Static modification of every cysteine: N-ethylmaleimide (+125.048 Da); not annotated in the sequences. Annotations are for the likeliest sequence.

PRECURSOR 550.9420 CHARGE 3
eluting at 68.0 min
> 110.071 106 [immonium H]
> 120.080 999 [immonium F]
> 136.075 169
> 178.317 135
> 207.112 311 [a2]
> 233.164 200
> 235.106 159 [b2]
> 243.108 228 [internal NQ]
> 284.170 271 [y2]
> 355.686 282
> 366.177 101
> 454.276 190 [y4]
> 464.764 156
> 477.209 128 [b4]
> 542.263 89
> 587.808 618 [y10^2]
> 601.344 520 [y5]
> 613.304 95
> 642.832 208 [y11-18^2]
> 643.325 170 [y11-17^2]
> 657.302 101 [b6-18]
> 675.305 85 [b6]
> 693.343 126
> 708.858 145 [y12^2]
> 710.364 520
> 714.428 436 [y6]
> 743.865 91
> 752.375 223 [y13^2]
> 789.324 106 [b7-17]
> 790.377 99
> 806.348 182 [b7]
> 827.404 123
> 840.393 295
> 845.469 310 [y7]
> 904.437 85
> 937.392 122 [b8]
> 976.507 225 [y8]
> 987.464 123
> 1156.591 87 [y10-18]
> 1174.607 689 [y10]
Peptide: FSNQPTMMLFAVHK
Confidence: 0.99
Mods: none
Elemental formula: C75H115N19O19S2
Calculated mass: 1649.8058 Da
Mass error: -1.0 ppm
Cleavages seen: 9 of 13
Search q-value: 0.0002
Stretches of unproven order: N3-Q4, P5-T6, A11-V12, H13-K14

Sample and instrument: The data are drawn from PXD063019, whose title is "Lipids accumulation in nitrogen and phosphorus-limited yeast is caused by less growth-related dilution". Species listed for the study: Yarrowia lipolytica and Rhodotorula toruloides. The sample: strain: IFO0880; material: cells; method: label-free data-dependent acquisition, Orbitrap Fusion Lumos. Digestion enzyme: trypsin. Precursors were fragmented using HCD.